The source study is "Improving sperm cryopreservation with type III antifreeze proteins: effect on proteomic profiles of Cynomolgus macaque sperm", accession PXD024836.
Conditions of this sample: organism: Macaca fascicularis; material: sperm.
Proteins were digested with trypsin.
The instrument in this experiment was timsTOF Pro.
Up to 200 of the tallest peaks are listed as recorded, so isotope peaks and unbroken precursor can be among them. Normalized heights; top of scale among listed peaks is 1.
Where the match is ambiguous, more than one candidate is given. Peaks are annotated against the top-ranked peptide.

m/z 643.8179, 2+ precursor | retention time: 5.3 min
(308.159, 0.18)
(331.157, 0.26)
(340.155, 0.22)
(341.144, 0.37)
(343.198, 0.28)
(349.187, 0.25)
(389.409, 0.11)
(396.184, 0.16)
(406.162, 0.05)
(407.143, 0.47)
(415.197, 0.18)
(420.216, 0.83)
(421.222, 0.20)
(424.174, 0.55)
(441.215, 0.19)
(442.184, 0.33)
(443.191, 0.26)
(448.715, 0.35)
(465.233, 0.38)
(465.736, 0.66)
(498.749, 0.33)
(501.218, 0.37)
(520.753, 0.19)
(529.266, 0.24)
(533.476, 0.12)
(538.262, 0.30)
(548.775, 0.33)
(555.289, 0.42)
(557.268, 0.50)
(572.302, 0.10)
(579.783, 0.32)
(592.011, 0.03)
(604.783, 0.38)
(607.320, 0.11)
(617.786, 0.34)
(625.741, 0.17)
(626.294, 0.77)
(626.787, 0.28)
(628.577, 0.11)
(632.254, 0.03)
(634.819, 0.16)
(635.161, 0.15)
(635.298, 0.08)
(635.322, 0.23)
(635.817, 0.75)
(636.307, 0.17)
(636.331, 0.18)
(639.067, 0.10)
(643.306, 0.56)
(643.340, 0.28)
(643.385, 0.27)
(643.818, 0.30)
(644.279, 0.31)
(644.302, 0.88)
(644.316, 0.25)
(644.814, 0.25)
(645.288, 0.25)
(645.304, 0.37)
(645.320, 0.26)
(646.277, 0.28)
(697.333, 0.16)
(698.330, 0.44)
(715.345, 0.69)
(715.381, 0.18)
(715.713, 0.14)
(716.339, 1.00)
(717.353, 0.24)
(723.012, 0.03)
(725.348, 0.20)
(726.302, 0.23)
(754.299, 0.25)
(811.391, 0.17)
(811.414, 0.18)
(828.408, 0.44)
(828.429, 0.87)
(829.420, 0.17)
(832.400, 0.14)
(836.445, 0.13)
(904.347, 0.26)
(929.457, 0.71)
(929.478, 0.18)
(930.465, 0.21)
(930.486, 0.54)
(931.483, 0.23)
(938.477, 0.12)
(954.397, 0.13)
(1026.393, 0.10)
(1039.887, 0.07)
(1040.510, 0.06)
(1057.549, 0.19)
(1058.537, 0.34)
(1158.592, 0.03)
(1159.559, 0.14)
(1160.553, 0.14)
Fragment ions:
* 828.43 = y8+
* 420.22 = y4+
* 626.29 = y6-H2O+
* 715.35 = y7+
* 557.27 = y5+
* 698.33 = y7-NH3+
* 341.14 = b3-NH3+
* 442.18 = b4-NH3+
* 343.20 = internal-QTL
* 349.19 = y3+
* 529.27 = y10++
* 635.32 = precursor-NH3++
* 340.16 = b3-H2O+
* 421.22 = y4+ iso1
* 520.75 = y10-NH3++
* 1057.55 = y10+
* 441.22 = b4-H2O+
* 811.41 = y8-NH3+
* 929.48 = y9+
* 634.82 = precursor-H2O++
* 697.33 = y7-H2O+
* 938.48 = b9+
* 572.30 = b5+
* 1040.51 = y10-NH3+
* 1158.59 = y11+
Candidate sequences:
1. QTQTLASHASSR (0.99)
PTMs: none; Elemental formula: C51H87N19O20; Calculated monoisotopic mass: 1285.6375 Da; Precursor error: -12.6 ppm; Bonds covered: 8 of 11; Precursor neutral mass: 1285.621 Da; Specificity: one end was not made by the enzyme; Order taken from the database: A6-S7, S10-R12